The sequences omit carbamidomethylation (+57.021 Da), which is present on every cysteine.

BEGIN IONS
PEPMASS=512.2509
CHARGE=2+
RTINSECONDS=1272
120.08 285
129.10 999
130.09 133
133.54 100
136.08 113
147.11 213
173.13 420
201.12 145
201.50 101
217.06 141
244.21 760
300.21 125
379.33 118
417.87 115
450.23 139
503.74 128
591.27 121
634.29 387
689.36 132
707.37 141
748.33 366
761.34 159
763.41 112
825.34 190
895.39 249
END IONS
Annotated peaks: {"120.08": "imm. F", "129.10": "y1-18", "130.09": "y1-17", "147.11": "y1", "503.74": "parent-17^2", "634.29": "y5", "748.33": "b6", "895.39": "y7"}
Possible peptides: {"KFNPCTEK": "confident, 99%"}
Mods: only the fixed ones
Calculated mass: 1022.4855 Da
Error: +1.7 ppm
Cleavages seen: 4 of 7
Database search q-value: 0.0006
Species: Entamoeba histolytica

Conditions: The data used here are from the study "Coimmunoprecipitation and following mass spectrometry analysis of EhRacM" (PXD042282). This sample is of Entamoeba histolytica HM-1:IMSS origin. Sample details: strain: HM-1:IMSS; material: trophozoites; genotype: empty vector (pEhEx-HA mock); treatment: DSP crosslinking; medium: BIS medium; extract: anti-HA co-immunoprecipitation eluate. Digestion protease: trypsin. Measurements were performed with Orbitrap Fusion Lumos as the instrument.